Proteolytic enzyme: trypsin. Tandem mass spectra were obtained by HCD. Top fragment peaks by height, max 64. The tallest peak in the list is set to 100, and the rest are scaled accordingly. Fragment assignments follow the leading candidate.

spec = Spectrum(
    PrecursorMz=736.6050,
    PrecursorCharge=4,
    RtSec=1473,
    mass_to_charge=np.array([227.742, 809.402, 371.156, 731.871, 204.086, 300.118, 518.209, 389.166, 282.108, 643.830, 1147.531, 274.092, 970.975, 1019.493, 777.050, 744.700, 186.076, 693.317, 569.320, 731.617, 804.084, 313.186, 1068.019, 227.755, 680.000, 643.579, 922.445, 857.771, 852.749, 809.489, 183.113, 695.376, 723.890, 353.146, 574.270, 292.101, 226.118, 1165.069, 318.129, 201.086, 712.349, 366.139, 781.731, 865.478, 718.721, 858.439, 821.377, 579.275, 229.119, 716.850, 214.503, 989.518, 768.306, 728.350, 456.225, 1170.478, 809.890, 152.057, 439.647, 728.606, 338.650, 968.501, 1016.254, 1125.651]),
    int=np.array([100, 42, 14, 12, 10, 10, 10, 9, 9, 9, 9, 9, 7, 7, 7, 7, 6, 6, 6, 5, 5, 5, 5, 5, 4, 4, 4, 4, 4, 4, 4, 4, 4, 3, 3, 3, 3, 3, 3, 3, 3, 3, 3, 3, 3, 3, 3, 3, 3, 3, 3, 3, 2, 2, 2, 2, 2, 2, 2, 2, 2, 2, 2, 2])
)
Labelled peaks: 579.275 y6, 693.317 y8 +GG, 821.377 y10 +GA, 1147.531 y14, 574.270 y14²⁺, 809.402 y19²⁺, 922.445 y21²⁺ +PE, 970.975 y22²⁺ +P, 1019.493 y23²⁺ +P, 680.000 y23³⁺, 1068.019 y24²⁺ +P, 712.349 y24³⁺, 744.700 y25³⁺ +P, 1165.069 y26²⁺ +P, 777.050 y26³⁺, 318.129 b3 +(ac)-SST, 389.166 b4 +A, 518.209 b5 +E, 338.650 y8-NH3²⁺, 300.118 b3-H2O, 371.156 b4-H2O, 313.186 int. PSK
Ranking:
- (ac)-SSTAEPPPPPPPESAPSKPSAAGAGGSSSGNK | 0.90
Elemental formula: C124H195N35O48; Cleavages seen: 14 of 31